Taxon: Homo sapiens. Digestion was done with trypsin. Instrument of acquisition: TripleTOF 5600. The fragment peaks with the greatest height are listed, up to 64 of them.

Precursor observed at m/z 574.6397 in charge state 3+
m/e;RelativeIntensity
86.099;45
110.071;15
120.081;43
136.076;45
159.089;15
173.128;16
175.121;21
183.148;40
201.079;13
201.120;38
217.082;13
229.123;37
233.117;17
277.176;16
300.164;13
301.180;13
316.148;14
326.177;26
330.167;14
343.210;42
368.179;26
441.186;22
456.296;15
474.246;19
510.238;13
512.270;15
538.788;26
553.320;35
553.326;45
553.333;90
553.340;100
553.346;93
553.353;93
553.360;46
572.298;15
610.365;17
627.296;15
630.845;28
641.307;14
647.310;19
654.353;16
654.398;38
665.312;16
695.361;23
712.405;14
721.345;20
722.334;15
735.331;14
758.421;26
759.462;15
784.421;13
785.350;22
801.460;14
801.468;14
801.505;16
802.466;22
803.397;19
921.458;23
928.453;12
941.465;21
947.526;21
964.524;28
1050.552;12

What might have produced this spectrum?
VESLESLYFTPIPAR
Assignment confidence: secure, 99%

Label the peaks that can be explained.
553.346 → y5
136.076 → immonium Y
86.099 → immonium L/I
120.081 → immonium F
343.210 → y3
201.120 → a2
654.398 → y6
229.123 → b2
964.524 → y8
326.177 → y3-NH3
921.458 → b8
695.361 → y12-NH3++
175.121 → y1
474.246 → y8-NH3++
803.397 → y14-NH3++
277.176 → y5++
627.296 → b6-H2O
456.296 → y4
330.167 → int. ESL
801.460 → y7
316.148 → b3
784.421 → y7-NH3